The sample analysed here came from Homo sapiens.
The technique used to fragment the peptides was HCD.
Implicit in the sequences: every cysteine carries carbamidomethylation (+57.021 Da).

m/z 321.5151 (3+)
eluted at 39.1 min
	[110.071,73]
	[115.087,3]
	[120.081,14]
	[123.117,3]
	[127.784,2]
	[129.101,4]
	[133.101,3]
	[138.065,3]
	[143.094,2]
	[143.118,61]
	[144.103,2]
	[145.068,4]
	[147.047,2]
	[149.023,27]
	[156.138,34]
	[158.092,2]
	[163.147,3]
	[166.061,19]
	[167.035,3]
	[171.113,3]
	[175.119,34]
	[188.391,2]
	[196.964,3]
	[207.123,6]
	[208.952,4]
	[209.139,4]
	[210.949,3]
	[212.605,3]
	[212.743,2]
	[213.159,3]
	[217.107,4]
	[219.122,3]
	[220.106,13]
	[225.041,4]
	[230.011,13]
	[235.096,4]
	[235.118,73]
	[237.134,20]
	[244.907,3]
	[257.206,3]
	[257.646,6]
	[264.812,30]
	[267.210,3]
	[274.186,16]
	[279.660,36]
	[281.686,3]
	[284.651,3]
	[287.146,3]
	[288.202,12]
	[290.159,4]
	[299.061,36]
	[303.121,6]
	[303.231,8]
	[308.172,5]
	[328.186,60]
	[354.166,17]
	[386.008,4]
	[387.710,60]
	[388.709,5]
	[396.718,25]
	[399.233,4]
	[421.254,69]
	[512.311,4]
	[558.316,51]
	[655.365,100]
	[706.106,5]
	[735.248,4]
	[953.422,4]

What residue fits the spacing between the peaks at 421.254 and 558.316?
With a residue mass of 137.059, histidine (H) matches the gap of 137.062.

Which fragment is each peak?
175.119 y1 +R
274.186 y2 +V
421.254 y3 +F
558.316 y4 +H
279.660 y4^2
655.365 y5 +P
328.186 y5^2
396.718 y6^2 +H
264.812 y6^3
171.113 b2 +AV
308.172 b3 +H
158.092 y1-17
290.159 b3-18
143.118 a2
207.123 int. HP-28
209.139 int. VH-28
235.118 int. HP
237.134 int. VH
110.071 H immonium
120.081 F immonium

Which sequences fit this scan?
- AVHPHFVR | 99%